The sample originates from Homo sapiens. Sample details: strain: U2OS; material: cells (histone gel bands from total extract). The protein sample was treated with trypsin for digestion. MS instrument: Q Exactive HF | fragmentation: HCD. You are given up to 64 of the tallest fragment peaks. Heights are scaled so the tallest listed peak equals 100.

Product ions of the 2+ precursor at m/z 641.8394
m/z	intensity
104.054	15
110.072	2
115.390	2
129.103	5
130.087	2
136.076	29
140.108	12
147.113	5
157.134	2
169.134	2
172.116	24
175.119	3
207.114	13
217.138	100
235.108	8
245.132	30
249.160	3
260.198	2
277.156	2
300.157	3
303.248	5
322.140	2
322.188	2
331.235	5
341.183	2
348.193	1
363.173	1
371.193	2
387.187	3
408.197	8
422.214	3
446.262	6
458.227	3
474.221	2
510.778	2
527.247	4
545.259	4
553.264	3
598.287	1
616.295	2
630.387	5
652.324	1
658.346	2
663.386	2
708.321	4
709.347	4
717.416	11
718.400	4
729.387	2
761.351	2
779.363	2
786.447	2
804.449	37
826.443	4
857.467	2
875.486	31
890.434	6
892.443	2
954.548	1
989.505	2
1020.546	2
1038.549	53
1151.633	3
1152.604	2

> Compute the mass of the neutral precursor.
Subtract 1.00728 from the m/z and multiply the result by 2: 1281.664 Da.

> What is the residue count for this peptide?
Residue count: 11.

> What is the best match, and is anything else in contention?
  MIYASSK(+56.03)DAIK - probable

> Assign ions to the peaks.
104.054 (imm M) | 129.103 (y1-H2O) | 130.087 (y1-NH3) | 136.076 (imm Y) | 147.113 (y1) | 207.114 (YA-CO internal) | 217.138 (a2) | 235.108 (YA internal) | 245.132 (b2) | 249.160 (IY-CO internal) | 260.198 (y2) | 277.156 (IY internal) | 300.157 (K(+56.03)D internal) | 322.140 (YAS internal) | 331.235 (y3) | 348.193 (IYA internal) | 371.193 (K(+56.03)DA internal) | 387.187 (SK(+56.03)D internal) | 408.197 (b3) | 446.262 (y4) | 458.227 (SK(+56.03)DA internal) | 474.221 (SSK(+56.03)D internal) | 510.778 (y9-H2O^2+) | 630.387 (y5) | 717.416 (y6) | 804.449 (y7) | 857.467 (y8-H2O) | 875.486 (y8) | 1020.546 (y9-H2O) | 1038.549 (y9) | 1151.633 (y10)